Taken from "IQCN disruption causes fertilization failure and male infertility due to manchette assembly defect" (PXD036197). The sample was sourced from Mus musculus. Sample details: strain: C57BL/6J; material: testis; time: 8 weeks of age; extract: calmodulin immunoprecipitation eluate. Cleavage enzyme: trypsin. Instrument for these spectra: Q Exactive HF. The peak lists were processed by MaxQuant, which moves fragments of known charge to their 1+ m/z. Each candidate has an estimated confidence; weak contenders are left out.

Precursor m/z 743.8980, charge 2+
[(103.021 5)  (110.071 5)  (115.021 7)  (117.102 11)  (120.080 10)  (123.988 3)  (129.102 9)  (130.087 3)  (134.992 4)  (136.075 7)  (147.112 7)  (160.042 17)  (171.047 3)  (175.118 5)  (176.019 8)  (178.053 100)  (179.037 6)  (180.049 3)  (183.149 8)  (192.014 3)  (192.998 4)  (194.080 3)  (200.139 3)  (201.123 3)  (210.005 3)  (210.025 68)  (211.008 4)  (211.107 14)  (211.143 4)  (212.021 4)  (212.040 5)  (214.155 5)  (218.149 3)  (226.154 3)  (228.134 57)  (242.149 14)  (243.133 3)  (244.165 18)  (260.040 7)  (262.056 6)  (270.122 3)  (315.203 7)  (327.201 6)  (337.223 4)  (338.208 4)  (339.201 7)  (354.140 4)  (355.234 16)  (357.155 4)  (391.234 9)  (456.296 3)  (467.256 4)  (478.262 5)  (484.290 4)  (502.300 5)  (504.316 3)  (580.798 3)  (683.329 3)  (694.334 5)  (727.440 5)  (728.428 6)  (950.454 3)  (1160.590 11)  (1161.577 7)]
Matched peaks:
m/z 147.112: y1 +K
m/z 218.149: y2 +A
m/z 315.203: y3 +P
m/z 478.262: y4 +Y
m/z 694.334: y6 +SE
m/z 950.454: y8 +QQ
m/z 1160.590: y10 +PI
m/z 580.798: y10++
m/z 228.134: b2 +VQ
m/z 327.201: b3 +V
m/z 129.102: y1-H2O
m/z 130.087: y1-NH3
m/z 201.123: y2-NH3
m/z 211.107: b2-NH3
m/z 200.139: a2
m/z 339.201: internal PIQ
m/z 467.256: internal PIQQ
m/z 683.329: internal PIQQSE
m/z 136.075: imm. Y
Match: VQVPIQQSEYPAK (99%)
Chemical formula: C67H107N17O21
Calculated monoisotopic mass: 1485.7827 Da
Share of listed intensity explained: 27%
Backbone bonds with an ion: 8 of 12
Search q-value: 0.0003
Species: Mus musculus
Order not fixed by the main ion series: V1-Q2, P4-I5, S8-E9